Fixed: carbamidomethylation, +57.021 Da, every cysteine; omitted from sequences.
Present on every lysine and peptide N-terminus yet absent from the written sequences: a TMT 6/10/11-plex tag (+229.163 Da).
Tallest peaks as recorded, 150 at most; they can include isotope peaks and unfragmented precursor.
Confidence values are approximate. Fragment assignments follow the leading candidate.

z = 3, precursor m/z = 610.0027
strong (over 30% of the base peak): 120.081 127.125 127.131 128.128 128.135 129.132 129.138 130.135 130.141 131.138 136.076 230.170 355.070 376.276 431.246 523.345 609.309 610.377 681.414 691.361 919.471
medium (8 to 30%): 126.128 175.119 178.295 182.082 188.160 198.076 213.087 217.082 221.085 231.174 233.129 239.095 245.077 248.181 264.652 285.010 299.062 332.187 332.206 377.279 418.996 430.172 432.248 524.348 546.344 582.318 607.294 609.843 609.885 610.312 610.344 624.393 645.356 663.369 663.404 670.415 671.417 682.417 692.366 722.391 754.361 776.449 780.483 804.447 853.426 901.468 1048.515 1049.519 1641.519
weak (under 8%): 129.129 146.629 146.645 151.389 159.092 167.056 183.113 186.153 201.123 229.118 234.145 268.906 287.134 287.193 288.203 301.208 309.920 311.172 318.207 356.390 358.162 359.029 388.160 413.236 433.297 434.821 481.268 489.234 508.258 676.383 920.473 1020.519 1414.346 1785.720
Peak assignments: none made
Likeliest peptide: no confident match
Precursor neutral mass: 1826.986 Da

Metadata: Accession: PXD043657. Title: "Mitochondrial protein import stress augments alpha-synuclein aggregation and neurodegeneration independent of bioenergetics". The biological source of the sample is Mus musculus. The sample: material: spinal cord, Triton X-100 insoluble fraction; extract: 0.5% Triton X-100 insoluble fraction. Enzyme used for proteolysis: trypsin. Acquisition was done on Orbitrap Fusion Lumos.